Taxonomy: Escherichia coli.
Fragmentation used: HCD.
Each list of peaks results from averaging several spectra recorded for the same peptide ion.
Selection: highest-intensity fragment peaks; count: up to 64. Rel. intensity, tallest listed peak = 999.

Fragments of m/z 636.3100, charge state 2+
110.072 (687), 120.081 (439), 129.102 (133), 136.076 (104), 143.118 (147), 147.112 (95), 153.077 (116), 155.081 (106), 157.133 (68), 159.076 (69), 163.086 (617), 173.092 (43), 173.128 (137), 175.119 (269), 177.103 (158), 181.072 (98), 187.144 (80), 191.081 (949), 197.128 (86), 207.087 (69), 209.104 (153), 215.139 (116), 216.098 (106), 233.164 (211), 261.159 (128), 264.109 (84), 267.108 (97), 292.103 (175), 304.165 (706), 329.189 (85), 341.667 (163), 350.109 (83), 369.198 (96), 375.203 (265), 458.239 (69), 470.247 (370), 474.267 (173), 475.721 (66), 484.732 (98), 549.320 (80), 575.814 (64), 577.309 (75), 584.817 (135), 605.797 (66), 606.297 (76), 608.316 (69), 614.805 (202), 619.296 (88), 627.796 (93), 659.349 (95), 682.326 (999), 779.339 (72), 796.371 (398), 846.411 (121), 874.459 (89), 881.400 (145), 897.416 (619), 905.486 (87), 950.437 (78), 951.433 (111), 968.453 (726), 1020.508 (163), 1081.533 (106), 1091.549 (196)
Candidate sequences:
1. [+43.0058]-FIATNPDTHGR [0.99]
Mods: carbamylation on the N-terminus
Calculated mass: 1270.6054 Da
Cleavages seen: 8 of 10
Source protein: Ribonucleotide monophosphatase NagD (nagD, P0AF24)
Taxon: Escherichia coli
Order not fixed by the main ion series: P6-D7, H9-G10
Identified fragments: 110.072: Imm-H, 120.081: Imm-F, 155.081: int AT-H2O, 163.086: a1, 173.092: int AT, 175.119: y1, 191.081: b1, 216.098: int TN, 304.165: b2, 341.667: y6(2+), 369.198: y3, 375.203: b3, 458.239: b4-H2O, 470.247: y4, 475.721: y9-H2O(2+), 484.732: y9(2+), 627.796: precursor-NH3(2+), 682.326: y6, 779.339: y7-NH3, 796.371: y7, 897.416: y8, 950.437: y9-H2O, 951.433: y9-NH3, 968.453: y9, 1081.533: y10